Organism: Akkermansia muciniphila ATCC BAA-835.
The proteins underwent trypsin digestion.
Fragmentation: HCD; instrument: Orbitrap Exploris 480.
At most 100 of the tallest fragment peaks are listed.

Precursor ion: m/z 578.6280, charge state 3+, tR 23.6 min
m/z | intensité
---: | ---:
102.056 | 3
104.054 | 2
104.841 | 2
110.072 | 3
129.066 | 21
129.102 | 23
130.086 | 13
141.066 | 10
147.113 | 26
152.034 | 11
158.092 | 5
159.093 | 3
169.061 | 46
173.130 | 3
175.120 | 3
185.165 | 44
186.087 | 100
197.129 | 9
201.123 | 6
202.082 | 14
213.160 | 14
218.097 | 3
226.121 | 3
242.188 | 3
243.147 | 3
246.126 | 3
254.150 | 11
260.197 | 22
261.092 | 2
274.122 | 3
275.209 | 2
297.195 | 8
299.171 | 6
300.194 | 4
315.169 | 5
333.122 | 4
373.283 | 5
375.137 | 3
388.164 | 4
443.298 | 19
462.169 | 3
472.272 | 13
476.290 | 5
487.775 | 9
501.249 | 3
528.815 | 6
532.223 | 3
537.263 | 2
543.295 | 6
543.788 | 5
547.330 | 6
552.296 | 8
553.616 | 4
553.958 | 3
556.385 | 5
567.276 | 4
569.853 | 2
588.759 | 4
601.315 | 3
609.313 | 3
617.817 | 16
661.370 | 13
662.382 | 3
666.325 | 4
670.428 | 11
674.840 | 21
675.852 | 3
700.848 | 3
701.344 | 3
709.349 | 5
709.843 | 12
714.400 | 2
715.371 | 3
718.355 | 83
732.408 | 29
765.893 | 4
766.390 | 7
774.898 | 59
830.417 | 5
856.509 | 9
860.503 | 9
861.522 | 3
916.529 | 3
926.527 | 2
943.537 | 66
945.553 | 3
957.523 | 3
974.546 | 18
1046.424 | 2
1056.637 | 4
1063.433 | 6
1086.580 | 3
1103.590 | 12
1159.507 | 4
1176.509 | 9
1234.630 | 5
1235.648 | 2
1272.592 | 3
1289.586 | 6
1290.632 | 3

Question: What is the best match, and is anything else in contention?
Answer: GQISNMENKANACILK, probability 99%

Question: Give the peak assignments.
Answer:
ion	m/z
immonium E	102.06
immonium M	104.05
y1-H2O	129.10
y1-NH3	130.09
y1	147.11
a2	158.09
b2-NH3	169.06
IS-CO internal	173.13
b2	186.09
IS internal	201.12
SN internal	202.08
y2-H2O	242.19
NK internal	243.15
y2	260.20
ME internal	261.09
b3	299.17
ISN internal	315.17
SNM internal	333.12
y3	373.28
SNME internal	462.17
y4	476.29
y9++	487.78
y10-H2O++	543.30
y10-NH3++	543.79
y5	547.33
y10++	552.30
y11++	617.82
y6	661.37
y12-NH3++	666.33
y12++	674.84
y13-H2O++	709.35
y13-NH3++	709.84
y13++	718.36
y7	732.41
y14-H2O++	765.89
y14-NH3++	766.39
y14++	774.90
y15-NH3++	830.42
y8	860.50
y9-NH3	957.52
y9	974.55
y10	1103.59
y11	1234.63
Probably mixed in: VISWNLPAKK, 2+, precursor 578.35. Ions: b2 213.16, y2 275.21, b3 300.19, y4 443.30, y5 556.39, y6 670.43, y7 856.51, y8 943.54